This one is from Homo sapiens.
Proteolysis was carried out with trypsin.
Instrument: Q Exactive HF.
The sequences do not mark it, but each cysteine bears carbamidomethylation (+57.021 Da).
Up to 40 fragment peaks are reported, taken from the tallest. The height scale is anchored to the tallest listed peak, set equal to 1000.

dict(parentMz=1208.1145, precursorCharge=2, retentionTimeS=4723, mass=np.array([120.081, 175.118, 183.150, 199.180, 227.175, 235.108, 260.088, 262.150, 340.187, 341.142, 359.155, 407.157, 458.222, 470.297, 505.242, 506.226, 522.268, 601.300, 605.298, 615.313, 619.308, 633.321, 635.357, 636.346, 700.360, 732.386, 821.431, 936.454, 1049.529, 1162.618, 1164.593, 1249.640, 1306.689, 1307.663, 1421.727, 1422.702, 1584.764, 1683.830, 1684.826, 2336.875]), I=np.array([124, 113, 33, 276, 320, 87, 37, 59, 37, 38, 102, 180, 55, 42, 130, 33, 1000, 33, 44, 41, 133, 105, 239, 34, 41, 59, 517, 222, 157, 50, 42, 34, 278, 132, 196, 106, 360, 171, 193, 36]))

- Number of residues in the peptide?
  Its length is 21 residues.

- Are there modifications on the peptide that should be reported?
  Modifications to report: none.

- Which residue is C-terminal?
  Arginine, i.e. R.

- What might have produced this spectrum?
  ILFSGDVVYDGSLIDWLPYSR
Est. probability: 0.99
Lower-ranked matches: n/a

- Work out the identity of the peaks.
  175.118: y1 +R
262.150: y2 +S
522.268: y4 +PY
635.357: y5 +L
821.431: y6 +W
936.454: y7 +D
1049.529: y8 +I
1162.618: y9 +L
1249.640: y10 +S
1306.689: y11 +G
1421.727: y12 +D
1584.764: y13 +Y
1683.830: y14 +V
227.175: b2 +IL
633.321: b6
732.386: b7 +V
505.242: y4-17
615.313: b6-18
199.180: a2
235.108: FS internal
260.088: SGD internal
359.155: SGDV internal
407.157: FSGD internal
120.081: imm(F)
1684.826: y14 13C

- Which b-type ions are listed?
  b2, b6 and b7.

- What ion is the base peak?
  m/z 522.268 corresponds to y4, i.e. the last 4 residues (PYSR), charge 1+.